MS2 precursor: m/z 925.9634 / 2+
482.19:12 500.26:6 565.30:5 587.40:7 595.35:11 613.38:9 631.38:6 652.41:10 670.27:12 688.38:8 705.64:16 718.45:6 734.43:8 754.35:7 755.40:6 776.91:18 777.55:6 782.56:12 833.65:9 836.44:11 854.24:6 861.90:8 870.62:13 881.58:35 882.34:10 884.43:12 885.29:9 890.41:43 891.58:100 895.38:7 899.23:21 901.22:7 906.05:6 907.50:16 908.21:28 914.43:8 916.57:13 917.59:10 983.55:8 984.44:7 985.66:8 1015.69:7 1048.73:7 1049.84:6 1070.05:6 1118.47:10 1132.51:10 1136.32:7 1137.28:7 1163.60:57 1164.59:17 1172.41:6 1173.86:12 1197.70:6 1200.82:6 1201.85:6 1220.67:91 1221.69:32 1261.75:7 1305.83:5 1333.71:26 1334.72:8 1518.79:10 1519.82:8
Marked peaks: [(1220.67, "y11"), (1163.60, "y10"), (1221.69, "y11 isotope"), (1333.71, "y12"), (1164.59, "y10 isotope"), (916.57, "b9"), (782.56, "y14++"), (670.27, "b7-H2O"), (836.44, "y7"), (1518.79, "b14"), (613.38, "b6-H2O"), (1519.82, "b14 isotope"), (688.38, "b7"), (1334.72, "y12 isotope"), (1015.69, "b10"), (631.38, "b6"), (500.26, "b5-H2O")]
Candidates:
1) STVTEIGPMVQDFIGEK - 0.99
Mods: none; Formula: C81H131N19O28S; Theoretical neutral mass: 1849.9132 Da; Explained intensity: 36%; Cleavages seen: 7 of 16; From protein: PTS glucitol/sorbitol transporter subunit IIA (B2M23_04060, A0A0U2MC79); Observed mass: 1849.912 Da; Order taken from the database: S1-V3, T4-E5, P8-M9, Q11-I14, G15-K17

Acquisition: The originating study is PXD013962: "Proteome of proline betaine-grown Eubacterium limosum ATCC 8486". Organism: Eubacterium limosum. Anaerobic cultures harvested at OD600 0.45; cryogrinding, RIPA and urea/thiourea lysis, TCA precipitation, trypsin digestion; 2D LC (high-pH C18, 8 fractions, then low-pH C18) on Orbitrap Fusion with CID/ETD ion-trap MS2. Conditions of this sample: strain: ATCC 8486; material: cells; medium: defined medium with 50 mM proline betaine; treatment: growth substrate proline betaine. Digestion was done with trypsin. Tandem mass spectra were obtained on Orbitrap Fusion. Fragment tolerance: 0.5 m/z.